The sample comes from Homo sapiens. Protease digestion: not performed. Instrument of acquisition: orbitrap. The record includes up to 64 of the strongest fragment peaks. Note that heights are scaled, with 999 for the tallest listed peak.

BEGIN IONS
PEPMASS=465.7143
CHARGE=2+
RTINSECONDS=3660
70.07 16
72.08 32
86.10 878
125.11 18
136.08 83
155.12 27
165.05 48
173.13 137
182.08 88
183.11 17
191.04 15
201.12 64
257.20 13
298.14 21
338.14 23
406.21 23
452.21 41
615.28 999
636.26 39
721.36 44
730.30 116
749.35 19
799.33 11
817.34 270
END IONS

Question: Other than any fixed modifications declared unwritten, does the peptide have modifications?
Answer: No, none to report.

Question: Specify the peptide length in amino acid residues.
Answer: 9 residues.

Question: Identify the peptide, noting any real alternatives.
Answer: LSDGTGAFY
Estimated confidence: highly likely, 85%
Also possible: LSQQEYY [less likely, 10%]
The evidence is split between these peptides.

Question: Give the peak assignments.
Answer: y1 +Y 182.08 | y6 615.28 | y7 +D 730.30 | y8 +S 817.34 | b2 +LS 201.12 | b8 749.35 | y8-18 799.33 | b2-18 183.11 | b3-18 298.14 | a2 173.13 | a8 721.36 | Imm-L/I 86.10 | Imm-Y 136.08

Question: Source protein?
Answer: Myomegalin (PDE4DIP, Q5VU43), residues 1420 to 1428.

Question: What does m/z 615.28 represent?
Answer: The peak at m/z 615.28 is assigned to y6, which represents the last 6 residues (GTGAFY), charge 1+.

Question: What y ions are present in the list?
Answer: y1, y6, y7 and y8.

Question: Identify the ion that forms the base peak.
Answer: You are looking at y6 at m/z 615.28, which corresponds to the last 6 residues (GTGAFY), charge 1+.